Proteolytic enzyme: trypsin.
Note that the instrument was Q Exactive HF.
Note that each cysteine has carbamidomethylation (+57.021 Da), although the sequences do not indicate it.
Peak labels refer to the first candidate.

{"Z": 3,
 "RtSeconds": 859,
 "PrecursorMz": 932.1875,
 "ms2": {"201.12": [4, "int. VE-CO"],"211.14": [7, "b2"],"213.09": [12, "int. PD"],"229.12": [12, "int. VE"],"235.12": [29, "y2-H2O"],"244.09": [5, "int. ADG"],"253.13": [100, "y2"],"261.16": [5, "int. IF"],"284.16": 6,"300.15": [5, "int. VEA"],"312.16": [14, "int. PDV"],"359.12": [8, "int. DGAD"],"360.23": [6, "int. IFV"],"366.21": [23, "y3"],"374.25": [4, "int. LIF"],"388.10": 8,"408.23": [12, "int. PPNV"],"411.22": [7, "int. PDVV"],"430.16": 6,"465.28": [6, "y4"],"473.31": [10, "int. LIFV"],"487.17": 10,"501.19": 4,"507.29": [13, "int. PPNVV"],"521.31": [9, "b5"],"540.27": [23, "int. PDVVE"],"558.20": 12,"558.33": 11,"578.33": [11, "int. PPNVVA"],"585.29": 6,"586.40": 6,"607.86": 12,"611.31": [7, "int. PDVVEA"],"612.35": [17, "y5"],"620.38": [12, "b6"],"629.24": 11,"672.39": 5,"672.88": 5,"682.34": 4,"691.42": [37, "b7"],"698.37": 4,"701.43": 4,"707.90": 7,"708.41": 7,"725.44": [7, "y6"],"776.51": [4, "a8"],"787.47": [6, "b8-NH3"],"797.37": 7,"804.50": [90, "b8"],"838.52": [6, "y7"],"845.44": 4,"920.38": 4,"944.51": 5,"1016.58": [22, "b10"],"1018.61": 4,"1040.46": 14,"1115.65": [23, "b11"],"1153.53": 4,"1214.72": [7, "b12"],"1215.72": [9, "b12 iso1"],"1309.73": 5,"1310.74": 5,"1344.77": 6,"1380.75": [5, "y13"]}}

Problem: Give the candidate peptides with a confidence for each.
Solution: LPPNVVAIPDVVEAADGADILIFVIPH
Confidence in the match: 98%

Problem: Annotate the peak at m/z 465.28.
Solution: The ion y4 accounts for m/z 465.28: the last 4 residues (VIPH), charge 1+.

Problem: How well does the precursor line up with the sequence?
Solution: Computed m/z 932.1845, giving +3.2 ppm error.

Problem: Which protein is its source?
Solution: Glycerol-3-phosphate dehydrogenase [NAD(+)] (Gpdh, O96558, Locusta migratoria), residues 70 to 96.